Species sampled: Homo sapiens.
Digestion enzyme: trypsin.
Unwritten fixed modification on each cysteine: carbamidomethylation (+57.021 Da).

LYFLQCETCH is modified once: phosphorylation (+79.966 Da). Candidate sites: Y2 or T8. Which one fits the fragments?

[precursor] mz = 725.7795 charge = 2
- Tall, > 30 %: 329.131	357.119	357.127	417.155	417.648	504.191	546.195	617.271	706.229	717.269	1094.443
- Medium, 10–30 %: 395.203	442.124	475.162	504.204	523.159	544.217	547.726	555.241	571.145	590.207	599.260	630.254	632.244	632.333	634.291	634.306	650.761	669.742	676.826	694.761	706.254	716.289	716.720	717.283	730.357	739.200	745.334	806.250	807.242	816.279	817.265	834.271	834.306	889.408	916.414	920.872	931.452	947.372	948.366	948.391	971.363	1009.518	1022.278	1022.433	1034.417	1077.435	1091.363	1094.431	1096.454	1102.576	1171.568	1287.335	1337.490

Site assignment: Y2 (LY[Phospho]FLQCETCH). The site that agrees with b3 at 504.191, b4 at 617.271 and y8 at 1094.443 is Y2 and not T8.

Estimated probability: 99%
Ions assigned: 329.131 -> a2, 357.119 -> b2, 417.155 -> y3, 417.648 -> y6^2+, 504.191 -> b3, 546.195 -> y4, 547.726 -> y8^2+, 599.260 -> b4-H2O, 617.271 -> b4, 706.229 -> y5, 717.269 -> parent-NH3^2+, 745.334 -> b5, 816.279 -> y6-H2O, 817.265 -> y6-NH3, 834.271 -> y6, 947.372 -> y7, 1034.417 -> b7, 1094.443 -> y8, 1337.490 -> y9